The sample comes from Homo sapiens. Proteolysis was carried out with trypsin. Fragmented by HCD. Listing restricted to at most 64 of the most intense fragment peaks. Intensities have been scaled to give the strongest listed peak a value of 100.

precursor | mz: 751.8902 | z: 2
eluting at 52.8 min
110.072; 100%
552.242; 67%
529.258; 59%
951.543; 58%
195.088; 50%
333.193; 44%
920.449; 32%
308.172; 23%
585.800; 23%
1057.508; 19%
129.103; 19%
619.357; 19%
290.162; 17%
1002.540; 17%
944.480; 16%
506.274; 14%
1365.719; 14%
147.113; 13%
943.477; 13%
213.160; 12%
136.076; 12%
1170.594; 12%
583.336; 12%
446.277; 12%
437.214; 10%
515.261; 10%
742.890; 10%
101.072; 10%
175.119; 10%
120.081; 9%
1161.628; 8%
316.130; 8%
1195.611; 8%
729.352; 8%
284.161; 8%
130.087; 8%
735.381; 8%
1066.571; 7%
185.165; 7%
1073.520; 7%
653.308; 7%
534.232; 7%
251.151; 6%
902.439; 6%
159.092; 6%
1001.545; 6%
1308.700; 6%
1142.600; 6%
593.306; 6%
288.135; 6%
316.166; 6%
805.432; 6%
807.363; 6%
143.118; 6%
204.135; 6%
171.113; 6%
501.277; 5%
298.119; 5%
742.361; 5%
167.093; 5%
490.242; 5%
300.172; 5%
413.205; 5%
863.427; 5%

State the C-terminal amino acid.
K, lysine.

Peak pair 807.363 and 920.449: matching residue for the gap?
The difference is 113.086, which corresponds to leucine or isoleucine (L/I), residue mass 113.084.

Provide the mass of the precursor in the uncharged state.
Applying (m/z − 1.00728) × 2 yields 1501.766 Da.

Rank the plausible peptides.
1) HGIEDPGTLHIWK, 99%

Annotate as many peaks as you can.
y1 (147.11); y2 (333.19); y3 (446.28); y4 (583.34); y8 (951.54); y9 (1066.57); y10 (1195.61); y11 (1308.70); y12 (1365.72); b2 (195.09); b3 (308.17); b4 (437.21); b5 (552.24); b8 (807.36); b9 (920.45); b10 (1057.51); b10^2 (529.26); b11 (1170.59); b11^2 (585.80); y1-H2O (129.10); y1-NH3 (130.09); y2-NH3 (316.17); b3-H2O (290.16); b5-H2O (534.23); b9-H2O (902.44); a2 (167.09); a11 (1142.60); precursor-H2O^2 (742.89); int GI-CO (143.12); int GI (171.11); int LH (251.15); int IW (300.17); int PGTLH (506.27); int PGTLHI (619.36); imm(H) (110.07); imm(W) (159.09)